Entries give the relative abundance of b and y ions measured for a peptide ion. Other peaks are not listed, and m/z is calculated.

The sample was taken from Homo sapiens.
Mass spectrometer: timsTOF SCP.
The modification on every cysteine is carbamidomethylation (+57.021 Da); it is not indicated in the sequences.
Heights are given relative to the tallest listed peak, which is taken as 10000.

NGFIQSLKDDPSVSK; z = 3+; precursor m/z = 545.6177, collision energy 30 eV
234.145 / 6309 y2
319.140 / 3691 b3
420.245 / 8120 y4
438.227 / 3020 y8^2
517.298 / 7783 y5
538.285 / 10000 y10^2
602.314 / 8726 y11^2
632.325 / 4026 y6
658.856 / 7383 y12^2
732.391 / 6177 y13^2
747.352 / 4697 y7
760.399 / 3826 b7
760.901 / 5303 y14^2
875.447 / 3223 y8
988.531 / 3557 y9
1075.563 / 7451 y10
1203.622 / 1677 y11

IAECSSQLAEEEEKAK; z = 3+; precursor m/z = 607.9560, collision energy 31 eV
314.171 / 3105 b3
467.230 / 6709 y8^2
474.202 / 2795 b4
475.287 / 5093 y4
523.772 / 6582 y9^2
587.801 / 5156 y10^2
604.330 / 4907 y5
631.317 / 3291 y11^2
674.833 / 1615 y12^2
733.373 / 2732 y6
754.849 / 6025 y13^2
776.324 / 4722 b7
819.370 / 10000 y14^2
854.888 / 5464 y15^2
862.415 / 3479 y7
889.408 / 4099 b8
933.452 / 5776 y8
1046.536 / 2981 y9
1261.627 / 4224 y11

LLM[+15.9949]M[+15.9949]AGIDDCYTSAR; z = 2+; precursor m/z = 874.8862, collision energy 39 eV
246.156 / 10000 y2
333.188 / 5146 y3
374.211 / 8223 b3
434.236 / 4851 y4
521.246 / 4438 b4
592.283 / 3669 b5
597.299 / 4023 y5
649.305 / 4912 b6
762.389 / 5269 b7
872.357 / 2367 y7
877.416 / 4971 b8
987.384 / 3313 y8
1100.468 / 1893 y9
1157.489 / 4023 y10
1416.584 / 1361 b12
1522.597 / 1124 y13

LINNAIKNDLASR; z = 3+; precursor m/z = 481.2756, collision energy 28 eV
333.188 / 7539 y3
341.218 / 3076 b3
402.222 / 4563 y7^2
446.272 / 6768 y4
455.261 / 3794 b4
526.298 / 3486 b5
551.304 / 6616 y10^2
561.299 / 1077 y5
608.326 / 10000 y11^2
664.868 / 3896 y12^2
675.342 / 3538 y6
803.437 / 4050 y7
916.521 / 4307 y8